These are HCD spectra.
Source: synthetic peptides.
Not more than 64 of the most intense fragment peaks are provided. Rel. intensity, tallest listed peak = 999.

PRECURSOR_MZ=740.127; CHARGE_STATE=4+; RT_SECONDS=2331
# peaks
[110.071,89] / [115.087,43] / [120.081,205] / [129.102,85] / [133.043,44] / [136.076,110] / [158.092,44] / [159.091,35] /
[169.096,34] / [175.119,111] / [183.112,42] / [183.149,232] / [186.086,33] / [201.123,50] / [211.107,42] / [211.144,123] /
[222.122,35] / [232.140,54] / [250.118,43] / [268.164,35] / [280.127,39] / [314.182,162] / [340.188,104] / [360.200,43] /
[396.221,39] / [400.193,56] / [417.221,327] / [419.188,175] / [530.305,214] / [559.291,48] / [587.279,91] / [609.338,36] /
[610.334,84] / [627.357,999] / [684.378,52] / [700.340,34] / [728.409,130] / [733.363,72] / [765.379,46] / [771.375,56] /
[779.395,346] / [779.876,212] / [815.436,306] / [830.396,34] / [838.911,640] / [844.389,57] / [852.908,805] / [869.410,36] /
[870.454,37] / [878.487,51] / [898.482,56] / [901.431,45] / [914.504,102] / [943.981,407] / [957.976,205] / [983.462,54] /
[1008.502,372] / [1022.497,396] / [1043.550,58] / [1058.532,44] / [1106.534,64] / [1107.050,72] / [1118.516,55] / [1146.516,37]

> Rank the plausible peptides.
MMRPAPGQNYPRTGFPLEVSTPLGQGR [high, 99%]

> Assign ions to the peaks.
120.081 (immonium F), 136.076 (immonium Y), 158.092 (y1-NH3+), 169.096 (int. PA), 175.119 (y1+), 183.149 (int. PL-CO), 186.086 (int. GQ), 211.144 (int. PL), 232.140 (y2+), 268.164 (int. PLG), 314.182 (y6++), 340.188 (int. PLE), 360.200 (y3+), 396.221 (int. PLGQ), 400.193 (y4-NH3+), 417.221 (y4+), 419.188 (b3+), 530.305 (y5+), 587.279 (b5+), 610.334 (y6-NH3+), 627.357 (y6+), 700.340 (b12++), 728.409 (y7+), 815.436 (y8+), 844.389 (b15-NH3++), 852.908 (b15++), 869.410 (b8+), 901.431 (b16++), 914.504 (y9+), 957.976 (b17++), 983.462 (b9+), 1022.497 (b18++), 1043.550 (y10+), 1106.534 (b20-H2O++), 1118.516 (a10+), 1146.516 (b10+)

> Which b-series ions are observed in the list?
b3, b5, b8, b9, b10, b12, b15, b16, b17 and b18.

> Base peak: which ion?
Identity of m/z 627.357: y6+ - the last 6 residues (PLGQGR), charge 1+.